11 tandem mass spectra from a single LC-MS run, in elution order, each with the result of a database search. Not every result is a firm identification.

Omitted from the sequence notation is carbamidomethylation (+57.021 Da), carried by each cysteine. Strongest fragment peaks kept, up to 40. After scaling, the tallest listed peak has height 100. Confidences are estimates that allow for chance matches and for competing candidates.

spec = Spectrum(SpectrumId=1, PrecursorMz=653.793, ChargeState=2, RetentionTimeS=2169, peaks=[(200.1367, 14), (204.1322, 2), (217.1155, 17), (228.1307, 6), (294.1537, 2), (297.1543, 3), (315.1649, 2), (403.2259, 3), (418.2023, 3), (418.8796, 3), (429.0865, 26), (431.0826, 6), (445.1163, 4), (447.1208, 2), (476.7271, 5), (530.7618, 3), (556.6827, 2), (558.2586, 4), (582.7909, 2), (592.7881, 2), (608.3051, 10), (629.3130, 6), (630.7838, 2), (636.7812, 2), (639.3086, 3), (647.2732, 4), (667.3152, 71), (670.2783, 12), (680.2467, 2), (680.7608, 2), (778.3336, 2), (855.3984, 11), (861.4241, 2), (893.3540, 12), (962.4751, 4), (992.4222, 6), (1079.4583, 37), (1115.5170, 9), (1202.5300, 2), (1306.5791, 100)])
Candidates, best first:
1) NLSVDETDNN[Deamidated]GK (0.60)
2) NLSVDETDN[Deamidated]NGK (0.10)
Explained peaks, taking the likeliest candidate:
- 200.1367: a2
- 204.1322: y2
- 228.1307: b2
- 297.1543: b3-H2O
- 315.1649: b3
- 778.3336: y7
- 893.3540: y8
- 992.4222: y9
- 1079.4583: y10
- 1306.5791: parent

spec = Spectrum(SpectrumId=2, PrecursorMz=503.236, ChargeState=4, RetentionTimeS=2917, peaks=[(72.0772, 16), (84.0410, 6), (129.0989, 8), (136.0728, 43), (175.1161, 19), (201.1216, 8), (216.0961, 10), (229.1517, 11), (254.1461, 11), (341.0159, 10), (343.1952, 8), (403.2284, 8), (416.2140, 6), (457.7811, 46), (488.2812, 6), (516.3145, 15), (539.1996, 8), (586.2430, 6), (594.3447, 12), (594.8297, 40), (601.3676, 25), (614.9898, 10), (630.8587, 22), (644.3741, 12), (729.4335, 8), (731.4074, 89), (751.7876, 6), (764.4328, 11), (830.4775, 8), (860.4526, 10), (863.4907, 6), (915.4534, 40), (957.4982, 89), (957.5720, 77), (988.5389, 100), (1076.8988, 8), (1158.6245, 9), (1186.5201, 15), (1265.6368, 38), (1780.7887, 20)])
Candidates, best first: none found

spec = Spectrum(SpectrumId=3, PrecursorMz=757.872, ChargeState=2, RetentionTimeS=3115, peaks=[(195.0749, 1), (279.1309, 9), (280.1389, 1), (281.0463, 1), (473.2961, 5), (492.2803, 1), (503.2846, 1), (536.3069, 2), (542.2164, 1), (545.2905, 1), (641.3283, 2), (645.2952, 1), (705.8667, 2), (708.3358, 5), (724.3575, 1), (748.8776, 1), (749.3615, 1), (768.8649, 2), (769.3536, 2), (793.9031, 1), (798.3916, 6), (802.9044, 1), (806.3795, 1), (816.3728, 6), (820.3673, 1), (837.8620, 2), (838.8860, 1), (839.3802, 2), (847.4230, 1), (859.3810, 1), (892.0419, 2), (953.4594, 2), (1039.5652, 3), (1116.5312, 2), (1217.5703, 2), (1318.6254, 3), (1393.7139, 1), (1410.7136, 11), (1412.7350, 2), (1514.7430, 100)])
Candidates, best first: not identified

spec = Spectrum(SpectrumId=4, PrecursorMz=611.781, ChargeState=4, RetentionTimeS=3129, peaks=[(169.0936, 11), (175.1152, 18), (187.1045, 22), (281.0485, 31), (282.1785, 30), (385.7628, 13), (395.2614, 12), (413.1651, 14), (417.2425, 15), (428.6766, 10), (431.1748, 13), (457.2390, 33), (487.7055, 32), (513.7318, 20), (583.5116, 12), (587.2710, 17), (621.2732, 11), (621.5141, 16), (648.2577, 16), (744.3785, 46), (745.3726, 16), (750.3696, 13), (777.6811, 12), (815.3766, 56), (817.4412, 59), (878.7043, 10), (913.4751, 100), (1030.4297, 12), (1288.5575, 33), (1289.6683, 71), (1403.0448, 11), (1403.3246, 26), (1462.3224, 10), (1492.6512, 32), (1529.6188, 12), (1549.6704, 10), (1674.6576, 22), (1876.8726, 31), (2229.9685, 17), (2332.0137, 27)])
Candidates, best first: no reliable match

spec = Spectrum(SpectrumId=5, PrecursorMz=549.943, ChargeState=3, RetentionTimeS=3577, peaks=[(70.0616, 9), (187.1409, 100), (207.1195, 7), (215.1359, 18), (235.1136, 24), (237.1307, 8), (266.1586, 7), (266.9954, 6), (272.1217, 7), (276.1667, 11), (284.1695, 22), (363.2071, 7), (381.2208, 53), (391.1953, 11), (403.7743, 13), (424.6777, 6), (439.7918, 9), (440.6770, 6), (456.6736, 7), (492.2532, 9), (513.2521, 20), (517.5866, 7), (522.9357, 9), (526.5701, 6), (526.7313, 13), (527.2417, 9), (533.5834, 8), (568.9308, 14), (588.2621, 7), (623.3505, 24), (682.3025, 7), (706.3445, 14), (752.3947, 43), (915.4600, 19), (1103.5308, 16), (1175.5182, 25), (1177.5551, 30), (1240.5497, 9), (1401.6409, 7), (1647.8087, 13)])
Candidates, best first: none found

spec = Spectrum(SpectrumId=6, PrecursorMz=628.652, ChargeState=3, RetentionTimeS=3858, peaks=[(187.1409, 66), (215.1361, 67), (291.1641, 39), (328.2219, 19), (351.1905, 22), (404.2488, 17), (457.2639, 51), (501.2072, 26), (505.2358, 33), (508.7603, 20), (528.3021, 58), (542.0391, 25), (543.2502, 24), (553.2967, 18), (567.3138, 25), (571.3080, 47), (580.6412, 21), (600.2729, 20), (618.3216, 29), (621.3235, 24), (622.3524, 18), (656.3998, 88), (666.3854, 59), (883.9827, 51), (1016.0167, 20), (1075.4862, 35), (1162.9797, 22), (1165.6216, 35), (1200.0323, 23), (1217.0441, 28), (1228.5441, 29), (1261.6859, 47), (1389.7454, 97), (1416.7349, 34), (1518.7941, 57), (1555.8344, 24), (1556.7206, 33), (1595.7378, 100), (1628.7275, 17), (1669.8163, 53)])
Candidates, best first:
1) TLIEAGVPSENIAFISGK + a calcium ion in place of two protons (+37.947 Da) (site open) (0.40)
Explained peaks:
- 187.1409: a2
- 215.1361: b2
- 291.1641: y3
- 328.2219: b3
- 404.2488: y4
- 457.2639: b4
- 528.3021: b5
- 543.2502: y10-H2O^2
- 567.3138: b6-H2O
- 622.3524: y6
- 666.3854: b7-H2O
- 1556.7206: y15
- 1669.8163: y16

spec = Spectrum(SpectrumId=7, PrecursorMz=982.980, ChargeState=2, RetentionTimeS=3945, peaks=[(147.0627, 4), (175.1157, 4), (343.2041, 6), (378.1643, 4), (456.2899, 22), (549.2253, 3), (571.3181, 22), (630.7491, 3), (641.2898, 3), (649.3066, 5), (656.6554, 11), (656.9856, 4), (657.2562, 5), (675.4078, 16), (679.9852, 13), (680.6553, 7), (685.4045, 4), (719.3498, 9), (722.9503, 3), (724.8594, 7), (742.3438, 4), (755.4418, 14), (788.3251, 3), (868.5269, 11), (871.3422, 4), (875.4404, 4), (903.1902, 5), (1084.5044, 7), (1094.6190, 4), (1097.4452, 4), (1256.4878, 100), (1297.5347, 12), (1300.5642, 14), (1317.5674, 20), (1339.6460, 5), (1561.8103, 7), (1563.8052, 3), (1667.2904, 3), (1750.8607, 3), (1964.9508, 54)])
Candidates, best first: unknown

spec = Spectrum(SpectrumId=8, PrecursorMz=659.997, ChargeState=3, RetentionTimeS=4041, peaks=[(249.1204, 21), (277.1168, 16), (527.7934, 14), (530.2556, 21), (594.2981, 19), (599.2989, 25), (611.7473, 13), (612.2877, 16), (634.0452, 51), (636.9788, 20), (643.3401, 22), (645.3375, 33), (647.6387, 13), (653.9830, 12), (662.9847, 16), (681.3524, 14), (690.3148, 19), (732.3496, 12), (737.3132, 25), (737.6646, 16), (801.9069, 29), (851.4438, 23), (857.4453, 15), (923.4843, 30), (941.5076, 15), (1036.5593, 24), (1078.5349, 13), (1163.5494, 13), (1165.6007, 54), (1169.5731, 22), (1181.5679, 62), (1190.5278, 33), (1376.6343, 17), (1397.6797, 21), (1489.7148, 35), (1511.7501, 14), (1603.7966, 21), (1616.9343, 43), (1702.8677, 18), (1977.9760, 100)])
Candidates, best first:
1) EFVIIDGVPVEDLPEER and a sodium ion in place of a proton (+21.982 Da), position not fixed by the fragments (0.40)
Explained peaks:
- 249.1204: a2
- 277.1168: b2
- 530.2556: y4
- 643.3401: y5
- 653.9830: parent-H2O^3
- 801.9069: y14^2
- 851.4438: y15^2
- 1376.6343: y12
- 1489.7148: y13
- 1977.9760: parent

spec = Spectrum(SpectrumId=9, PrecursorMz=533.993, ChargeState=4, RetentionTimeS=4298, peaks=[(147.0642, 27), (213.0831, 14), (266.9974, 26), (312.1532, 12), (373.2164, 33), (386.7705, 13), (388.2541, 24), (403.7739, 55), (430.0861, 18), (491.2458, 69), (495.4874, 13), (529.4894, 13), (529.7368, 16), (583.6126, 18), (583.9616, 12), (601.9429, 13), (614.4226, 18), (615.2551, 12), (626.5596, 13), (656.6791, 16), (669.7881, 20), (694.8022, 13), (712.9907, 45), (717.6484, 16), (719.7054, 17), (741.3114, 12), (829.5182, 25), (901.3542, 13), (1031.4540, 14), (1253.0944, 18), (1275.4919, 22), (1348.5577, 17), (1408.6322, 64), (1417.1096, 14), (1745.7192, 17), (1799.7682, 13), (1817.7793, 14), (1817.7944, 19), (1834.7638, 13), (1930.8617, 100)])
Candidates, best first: unassigned

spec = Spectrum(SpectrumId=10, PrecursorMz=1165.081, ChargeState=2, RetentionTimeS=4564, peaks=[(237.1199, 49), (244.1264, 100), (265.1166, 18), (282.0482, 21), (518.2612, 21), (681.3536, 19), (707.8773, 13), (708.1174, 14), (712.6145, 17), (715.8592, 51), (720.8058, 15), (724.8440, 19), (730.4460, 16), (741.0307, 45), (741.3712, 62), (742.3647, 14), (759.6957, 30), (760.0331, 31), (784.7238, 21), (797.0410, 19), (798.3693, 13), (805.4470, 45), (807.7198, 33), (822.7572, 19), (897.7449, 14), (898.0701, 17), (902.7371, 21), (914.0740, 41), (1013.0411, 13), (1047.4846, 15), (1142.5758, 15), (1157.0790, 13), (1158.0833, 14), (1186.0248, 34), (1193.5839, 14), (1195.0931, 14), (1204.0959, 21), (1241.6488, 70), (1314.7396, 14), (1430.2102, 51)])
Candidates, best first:
1) AIADFIGPEIDVPAPDVYTTPQ (0.55)
Explained peaks:
- 244.1264: y2
- 518.2612: b5
- 1142.5758: b11
- 1241.6488: b12

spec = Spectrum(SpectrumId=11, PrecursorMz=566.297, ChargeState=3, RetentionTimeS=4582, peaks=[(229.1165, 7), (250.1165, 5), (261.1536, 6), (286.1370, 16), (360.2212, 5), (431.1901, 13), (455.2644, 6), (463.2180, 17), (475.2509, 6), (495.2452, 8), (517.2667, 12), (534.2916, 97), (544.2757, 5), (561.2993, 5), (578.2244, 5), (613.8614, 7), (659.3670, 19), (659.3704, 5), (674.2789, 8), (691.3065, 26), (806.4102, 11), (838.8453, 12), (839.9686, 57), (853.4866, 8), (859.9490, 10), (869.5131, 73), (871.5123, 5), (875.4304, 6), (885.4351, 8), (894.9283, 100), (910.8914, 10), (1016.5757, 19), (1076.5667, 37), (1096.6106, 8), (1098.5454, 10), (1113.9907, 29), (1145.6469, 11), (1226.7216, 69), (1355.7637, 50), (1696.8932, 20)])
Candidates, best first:
1) YGVEIPFPIIADVNK plus a sodium ion in place of a proton (+21.982 Da), site not determined (0.90)
Taxon: Cuniculiplasma divulgatum
Explained peaks:
- 261.1536: y2
- 286.1370: int. ADV
- 360.2212: y3
- 455.2644: int. IPFP
- 475.2509: y4
- 613.8614: y11^2
- 659.3704: y6
- 869.5131: y8
- 1016.5757: y9
- 1096.6106: y10-NH3
- 1226.7216: y11
- 1696.8932: parent

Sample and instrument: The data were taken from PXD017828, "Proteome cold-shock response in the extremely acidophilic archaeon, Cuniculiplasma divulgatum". Taxonomy: Cuniculiplasma divulgatum. The study asks how the acidophilic archaeon Cuniculiplasma divulgatum responds to a short cold shock. Triplicate exponential cultures grown at 37 °C were split; one half was placed at 0 °C for 3 h while the other half stayed at 37 °C, and intracellular proteomes were compared by label-free quantification. Digestion of the proteins employed trypsin.